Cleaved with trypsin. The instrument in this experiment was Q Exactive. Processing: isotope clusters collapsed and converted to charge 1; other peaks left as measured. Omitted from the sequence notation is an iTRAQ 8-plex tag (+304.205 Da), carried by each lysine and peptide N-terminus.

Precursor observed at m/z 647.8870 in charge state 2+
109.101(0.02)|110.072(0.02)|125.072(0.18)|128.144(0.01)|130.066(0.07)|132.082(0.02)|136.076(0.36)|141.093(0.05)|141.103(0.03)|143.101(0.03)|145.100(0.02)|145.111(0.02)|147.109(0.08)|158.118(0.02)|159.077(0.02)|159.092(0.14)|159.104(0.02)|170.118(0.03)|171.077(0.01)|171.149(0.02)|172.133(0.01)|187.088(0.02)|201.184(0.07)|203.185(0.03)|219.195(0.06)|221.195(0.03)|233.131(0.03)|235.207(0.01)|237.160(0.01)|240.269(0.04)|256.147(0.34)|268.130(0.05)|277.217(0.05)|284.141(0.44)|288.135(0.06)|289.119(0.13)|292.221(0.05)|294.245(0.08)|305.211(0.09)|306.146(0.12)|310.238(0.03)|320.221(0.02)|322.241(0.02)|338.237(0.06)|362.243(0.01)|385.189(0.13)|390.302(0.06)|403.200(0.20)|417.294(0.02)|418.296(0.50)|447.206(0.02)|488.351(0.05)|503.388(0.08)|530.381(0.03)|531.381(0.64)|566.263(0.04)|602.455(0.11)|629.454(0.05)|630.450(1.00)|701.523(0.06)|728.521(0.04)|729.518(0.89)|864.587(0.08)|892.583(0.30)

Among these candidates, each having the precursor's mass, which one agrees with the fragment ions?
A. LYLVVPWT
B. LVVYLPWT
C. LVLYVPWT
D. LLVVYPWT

It is D, LLVVYPWT.

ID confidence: 0.99
Fragment annotation: {"306.146": "y2", "403.200": "y3", "566.263": "y4", "418.296": "b1", "531.381": "b2", "630.450": "b3", "729.518": "b4", "892.583": "b5", "288.135": "y2-H2O", "385.189": "y3-H2O", "390.302": "a1", "503.388": "a2", "602.455": "a3", "701.523": "a4", "864.587": "a5", "256.147": "int PW-CO", "284.141": "int PW", "447.206": "int YPW", "136.076": "immonium Y", "159.092": "immonium W", "305.211": "intact tag"}